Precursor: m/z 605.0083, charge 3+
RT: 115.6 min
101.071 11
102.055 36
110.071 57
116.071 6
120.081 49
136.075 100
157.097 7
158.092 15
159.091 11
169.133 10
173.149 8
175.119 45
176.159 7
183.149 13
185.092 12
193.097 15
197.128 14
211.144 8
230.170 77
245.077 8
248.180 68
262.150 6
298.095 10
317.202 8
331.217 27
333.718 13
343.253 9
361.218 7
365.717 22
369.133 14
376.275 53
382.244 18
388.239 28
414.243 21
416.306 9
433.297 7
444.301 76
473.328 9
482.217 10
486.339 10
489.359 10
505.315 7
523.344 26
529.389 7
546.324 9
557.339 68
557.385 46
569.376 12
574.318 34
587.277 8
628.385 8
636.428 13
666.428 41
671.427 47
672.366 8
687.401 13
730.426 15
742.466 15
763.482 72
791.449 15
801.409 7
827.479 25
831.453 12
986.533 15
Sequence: [TMT6plex]-TLINAEDPPM[Oxidation]IVVR - 0.99
Modifications: a TMT 6/10/11-plex tag on the N-terminus and oxidation on M10
Calculated monoisotopic mass: 1812.0018 Da
Mass error: +0.7 ppm
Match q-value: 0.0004
From protein: Ras GTPase-activating-like protein IQGAP1 (Iqgap1, Q9JKF1)
Residues: 857-870
Protein's organism: Mus musculus
Order not fixed by the main ion series: E6-D7, P9-M10, I11-V13
Peaks accounted for: 175.119: y1; 486.339: y4; 730.426: y6; 365.717: y6^2; 827.479: y7; 414.243: y7^2; 331.217: b1; 444.301: b2; 557.385: b3; 671.427: b4; 742.466: b5; 986.533: b7; 158.092: y1-17; 569.376: y5-64; 666.428: y6-64; 333.718: y6-64^2; 763.482: y7-64; 382.244: y7-64^2; 416.306: a2; 529.389: a3; 102.055: E immonium; 230.170: cleaved tag

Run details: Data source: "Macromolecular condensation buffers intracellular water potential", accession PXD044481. Organism of origin: Mus musculus. Conditions of this sample: material: primary lung fibroblasts; tmt channels: control, hypoosmotic, hyperosmotic, low temperature, high temperature (duplicates) mixed in one run. Digestion enzyme: trypsin. Precursors were fragmented using HCD; instrument: Q Exactive.